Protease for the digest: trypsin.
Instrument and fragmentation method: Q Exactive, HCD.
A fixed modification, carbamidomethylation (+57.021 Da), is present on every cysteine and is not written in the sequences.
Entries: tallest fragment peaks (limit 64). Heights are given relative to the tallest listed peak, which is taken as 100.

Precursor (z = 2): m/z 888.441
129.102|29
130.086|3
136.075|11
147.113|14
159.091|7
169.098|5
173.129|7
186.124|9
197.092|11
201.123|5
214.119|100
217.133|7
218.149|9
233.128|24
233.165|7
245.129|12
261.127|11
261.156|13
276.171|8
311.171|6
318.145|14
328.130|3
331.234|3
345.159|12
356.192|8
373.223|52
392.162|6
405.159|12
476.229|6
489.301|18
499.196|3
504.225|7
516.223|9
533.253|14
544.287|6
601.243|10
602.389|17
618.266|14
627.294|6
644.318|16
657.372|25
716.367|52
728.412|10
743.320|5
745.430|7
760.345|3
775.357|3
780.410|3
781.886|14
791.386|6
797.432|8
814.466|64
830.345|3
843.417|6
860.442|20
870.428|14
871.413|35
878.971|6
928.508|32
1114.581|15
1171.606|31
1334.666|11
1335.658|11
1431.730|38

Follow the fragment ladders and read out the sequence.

The precursor, m/z 888.441 with charge state 2+, has neutral mass 1774.867 Da.

y series from the C-terminal end, starting value H2O + H+ (19.018):
y1 147.113: +128.095 = K
y2 218.149: +71.036 = A
y3 331.234: +113.085 = L/I
y5 489.301: +158.067 = perhaps A + S, or G + T (order unknown)
y6 602.389: +113.088 = L/I
y8 814.466: +212.077 = perhaps D + P (order unknown)
y9 928.508: +114.042 = N
y10 1114.581: +186.073 = W
y11 1171.606: +57.025 = G
y12 1334.666: +163.060 = Y
y13 1431.730: +97.064 = P
Interval from the last y ion to the full peptide (MH+): 344.14 = a gap, left open

b fragments, read from the N-terminus, starting with one proton (1.007):
b2 214.119: +213.112 = perhaps G + R, or N + V (order unknown)
b3 345.159: +131.040 = M

These steps get as far as [213.112 Da]MPYGWN[212.077 Da]L[158.067 Da]LAK, leaving the gaps open. Any L could be I.

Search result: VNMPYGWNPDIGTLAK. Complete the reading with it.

213.112 = VN (calculated 213.111)
212.077 = PD (calculated 212.080)
158.067 = GT (calculated 158.069)
Whole peptide: calculated 1774.871 Da, measured 1774.867.

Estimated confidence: very strong, 99%
Ions assigned: b2 (214.119); y8 (814.466); y13++ (716.367); y13 (1431.730); y9 (928.508); y11 (1171.606); y1-H2O (129.102); y5 (489.301); y6 (602.389); y10 (1114.581); y1 (147.113); internal PYG (318.145); y14++ (781.886); internal PYGWN (618.266); b3 (345.159); Y immonium (136.075); y12 M+1 (1335.658); b2-NH3 (197.092); y12 (1334.666); a2 (186.124); y2 (218.149); y8-NH3 (797.432); internal PYGW (504.225); W immonium (159.091); internal MPY (392.162); y2-NH3 (201.123); y3 (331.234); y1-NH3 (130.086); b3-NH3 (328.130)